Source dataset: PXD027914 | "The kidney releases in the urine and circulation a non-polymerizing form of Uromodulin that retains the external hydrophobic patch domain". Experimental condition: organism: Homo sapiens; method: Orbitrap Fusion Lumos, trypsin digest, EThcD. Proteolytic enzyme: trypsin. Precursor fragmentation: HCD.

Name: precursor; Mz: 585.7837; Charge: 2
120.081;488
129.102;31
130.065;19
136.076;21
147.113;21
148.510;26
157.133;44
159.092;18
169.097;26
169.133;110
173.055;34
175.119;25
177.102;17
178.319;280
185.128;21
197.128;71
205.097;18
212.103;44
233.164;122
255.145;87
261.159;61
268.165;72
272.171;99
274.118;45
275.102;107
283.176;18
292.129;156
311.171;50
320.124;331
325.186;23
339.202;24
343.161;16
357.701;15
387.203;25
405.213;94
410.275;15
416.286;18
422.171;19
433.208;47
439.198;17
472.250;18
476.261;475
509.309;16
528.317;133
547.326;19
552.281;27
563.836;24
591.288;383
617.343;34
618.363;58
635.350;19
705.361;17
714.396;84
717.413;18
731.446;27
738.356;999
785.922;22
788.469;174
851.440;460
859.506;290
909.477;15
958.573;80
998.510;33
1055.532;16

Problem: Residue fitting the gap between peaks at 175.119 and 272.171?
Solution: A residue mass of 97.053, that of proline (P), matches the observed gap of 97.052.

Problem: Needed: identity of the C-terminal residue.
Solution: R, arginine.

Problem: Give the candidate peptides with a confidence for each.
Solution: N[Deamidated]GFLFDGFPR
Assignment confidence: very high, 99%

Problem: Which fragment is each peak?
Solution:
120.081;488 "imm F"
129.102;31 "none"
130.065;19 "none"
136.076;21 "none"
147.113;21 "none"
148.510;26 "none"
157.133;44 "none"
159.092;18 "none"
169.097;26 "none"
169.133;110 "none"
173.055;34 "b2"
175.119;25 "y1"
177.102;17 "int(GF-CO)"
178.319;280 "none"
185.128;21 "none"
197.128;71 "none"
205.097;18 "int(GF)"
212.103;44 "none"
233.164;122 "int(FL-CO)"
255.145;87 "y2-NH3"
261.159;61 "int(FL)"
268.165;72 "none"
272.171;99 "y2"
274.118;45 "none"
275.102;107 "none"
283.176;18 "none"
292.129;156 "a3"
311.171;50 "none"
320.124;331 "b3"
325.186;23 "none"
339.202;24 "none"
343.161;16 "none"
357.701;15 "none"
387.203;25 "none"
405.213;94 "a4"
410.275;15 "none"
416.286;18 "none"
422.171;19 "none"
433.208;47 "b4"
439.198;17 "none"
472.250;18 "none"
476.261;475 "y4"
509.309;16 "none"
528.317;133 "none"
547.326;19 "none"
552.281;27 "none"
563.836;24 "none"
591.288;383 "y5"
617.343;34 "none"
618.363;58 "none"
635.350;19 "none"
705.361;17 "none"
714.396;84 "none"
717.413;18 "none"
731.446;27 "none"
738.356;999 "y6"
785.922;22 "none"
788.469;174 "none"
851.440;460 "y7"
859.506;290 "none"
909.477;15 "none"
958.573;80 "none"
998.510;33 "y8"
1055.532;16 "y9"

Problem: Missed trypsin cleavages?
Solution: Missed cleavages: none.

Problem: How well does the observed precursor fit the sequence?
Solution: The calculated m/z equals 585.7826; accordingly, the error equals +2.0 ppm.

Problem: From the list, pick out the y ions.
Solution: y1, y2, y4, y5, y6, y7, y8 and y9.